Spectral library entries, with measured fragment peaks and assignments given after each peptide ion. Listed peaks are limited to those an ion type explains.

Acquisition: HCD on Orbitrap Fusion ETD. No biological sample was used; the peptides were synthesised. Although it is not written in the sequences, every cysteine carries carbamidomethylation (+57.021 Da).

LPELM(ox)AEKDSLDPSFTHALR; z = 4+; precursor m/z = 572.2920
(110.071,167) immonium H
(120.081,508) immonium F
(175.119,101) y1
(183.149,137) a2
(185.092,48) PS internal
(199.107,51) PE-CO internal
(201.123,123) SL internal
(211.144,116) b2
(227.102,159) PE internal
(248.652,90) y4^2
(288.204,84) y2
(340.185,50) b3
(359.239,51) y3
(455.748,102) b8-H2O^2
(464.754,936) b8^2
(496.302,149) y4
(522.266,118) b9^2
(544.022,589) y19^4
(544.272,1000) y19^4 M+1
(597.351,158) y5
(622.323,89) b11^2
(671.343,51) b6
(679.836,139) b12^2
(692.668,48) y18^3
(725.030,290) y19^3
(744.413,218) y6
(831.444,128) y7
(928.495,292) b8
(1043.532,51) b9
Est. probability: 0.99